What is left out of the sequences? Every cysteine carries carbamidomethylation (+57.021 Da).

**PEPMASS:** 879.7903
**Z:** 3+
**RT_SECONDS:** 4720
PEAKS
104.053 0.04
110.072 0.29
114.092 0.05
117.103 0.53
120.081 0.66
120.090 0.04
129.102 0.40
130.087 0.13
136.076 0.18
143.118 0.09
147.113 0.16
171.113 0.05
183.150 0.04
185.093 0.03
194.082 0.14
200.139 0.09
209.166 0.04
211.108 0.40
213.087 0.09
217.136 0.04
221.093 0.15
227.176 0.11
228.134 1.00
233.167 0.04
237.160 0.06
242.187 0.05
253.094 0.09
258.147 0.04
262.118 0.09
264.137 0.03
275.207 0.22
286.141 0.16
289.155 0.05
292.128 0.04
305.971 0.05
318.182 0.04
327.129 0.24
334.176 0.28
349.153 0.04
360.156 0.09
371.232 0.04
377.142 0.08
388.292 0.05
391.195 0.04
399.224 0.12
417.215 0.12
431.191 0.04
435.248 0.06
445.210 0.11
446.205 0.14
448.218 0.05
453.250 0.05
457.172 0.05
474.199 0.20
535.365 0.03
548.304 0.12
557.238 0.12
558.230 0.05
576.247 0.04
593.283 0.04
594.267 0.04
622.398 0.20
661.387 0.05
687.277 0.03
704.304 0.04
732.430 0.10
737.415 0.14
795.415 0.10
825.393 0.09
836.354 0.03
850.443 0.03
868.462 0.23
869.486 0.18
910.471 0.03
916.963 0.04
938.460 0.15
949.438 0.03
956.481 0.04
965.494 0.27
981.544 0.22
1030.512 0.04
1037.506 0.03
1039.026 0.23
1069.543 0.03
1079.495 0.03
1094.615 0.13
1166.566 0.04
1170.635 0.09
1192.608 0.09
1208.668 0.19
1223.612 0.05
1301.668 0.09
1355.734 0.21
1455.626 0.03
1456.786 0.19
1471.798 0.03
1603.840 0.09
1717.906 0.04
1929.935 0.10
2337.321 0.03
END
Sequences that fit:
- VQYGIFPDNFTFNLLMDSFIKK 0.99
Mods: none | Precursor mass error: +5.4 ppm | Matched intensity: 64% | Cleavages seen: 20 of 21 | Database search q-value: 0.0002 | Organism: Homo sapiens | Precursor neutral mass: 2636.349 Da
What each peak is: b2 (228.134) | imm F (120.081) | y1-H2O (129.102) | b2-NH3 (211.108) | YGI internal (334.176) | y16++ (965.494) | PDN internal (327.129) | y7 (868.462) | y17++ (1039.026) | y8 (981.544) | y2 (275.207) | y11 (1355.734) | y5 (622.398) | FPDN internal (474.199) | y12 (1456.786) | y10 (1208.668) | imm Y (136.076) | y1 (147.113) | YG internal (221.093) | y6 (737.415) | y9 (1094.615) | y1-NH3 (130.087) | LL internal (227.176) | y13 (1603.840) | PD internal (213.087) | GI-CO internal (143.118) | NF internal (262.118) | a2 (200.139) | FPD internal (360.156) | DNF internal (377.142) | IK internal (242.187) | b4 (448.218) | y3 (388.292) | GI internal (171.113) | QYG internal (349.153) | QY internal (292.128) | y17-NH3++ (1030.512) | y15++ (916.963) | imm M (104.053) | b3 (391.195) | b4-NH3 (431.191) | GIF internal (318.182) | y14 (1717.906) | y16-H2O++ (956.481) | y7-H2O (850.443) | PD-CO internal (185.093) | y4 (535.365)

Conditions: The biological material was derived from Homo sapiens. Sample conditions: run type: fraction series; material: kidney cortex biopsy, pooled; fraction: gel slice 15. Cleavage enzyme: trypsin. Data acquired on Q Exactive HF.